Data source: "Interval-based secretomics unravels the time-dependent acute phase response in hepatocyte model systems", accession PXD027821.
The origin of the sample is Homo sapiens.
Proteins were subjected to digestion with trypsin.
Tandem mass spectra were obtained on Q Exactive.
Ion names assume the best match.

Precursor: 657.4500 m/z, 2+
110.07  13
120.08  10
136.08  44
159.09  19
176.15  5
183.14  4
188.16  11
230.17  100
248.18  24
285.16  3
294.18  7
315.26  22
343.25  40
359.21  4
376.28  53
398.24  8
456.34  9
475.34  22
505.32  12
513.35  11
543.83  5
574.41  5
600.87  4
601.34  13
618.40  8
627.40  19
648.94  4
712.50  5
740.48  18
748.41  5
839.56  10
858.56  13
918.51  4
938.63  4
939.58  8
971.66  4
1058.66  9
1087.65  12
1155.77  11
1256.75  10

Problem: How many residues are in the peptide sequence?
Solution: A total of 8 residues.

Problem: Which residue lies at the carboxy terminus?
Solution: Lysine (K).

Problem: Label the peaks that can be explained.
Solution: 230.17 is intact tag, 376.28 is y1, 343.25 is b1, 475.34 is y2, 315.26 is a1, 627.40 is b4, 740.48 is b5, 858.56 is y6, 839.56 is b6, 456.34 is b2, 398.24 is internal-LGNL, 574.41 is y3, 712.50 is a5, 938.63 is b7, 648.94 is prec-NH3++, 285.16 is internal-LGN

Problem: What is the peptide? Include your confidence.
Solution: (tmt)-LLGNLVVK(tmt)
P(correct): 99%